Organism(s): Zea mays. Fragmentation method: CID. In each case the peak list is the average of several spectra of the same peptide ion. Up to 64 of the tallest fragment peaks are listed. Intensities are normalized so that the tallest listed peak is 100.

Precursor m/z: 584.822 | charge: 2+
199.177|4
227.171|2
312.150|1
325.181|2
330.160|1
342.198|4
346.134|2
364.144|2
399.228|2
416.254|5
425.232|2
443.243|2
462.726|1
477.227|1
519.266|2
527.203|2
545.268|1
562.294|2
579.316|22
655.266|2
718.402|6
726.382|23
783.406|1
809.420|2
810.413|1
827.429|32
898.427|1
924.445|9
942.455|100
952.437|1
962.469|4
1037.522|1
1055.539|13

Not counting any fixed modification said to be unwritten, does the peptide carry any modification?
No, there is none to report.

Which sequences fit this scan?
LIDTFYQIR
Match probability: 0.99

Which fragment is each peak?
a2+ 199.177; b2+ 227.171; int IDT-H2O 312.150; int IDT 330.160; b3+ 342.198; int DTF-H2O 346.134; int DTF 364.144; y3-NH3+ 399.228; y3+ 416.254; b4-H2O+ 425.232; b4+ 443.243; y7-H2O++ 462.726; int IDTF 477.227; y8-H2O++ 519.266; int DTFY 527.203; y4-NH3+ 562.294; y4+ 579.316; y5+ 726.382; y6-H2O+ 809.420; y6-H2O+ iso1 810.413; y6+ 827.429; y7-H2O+ 924.445; y7+ 942.455; y8-H2O+ 1037.522; y8+ 1055.539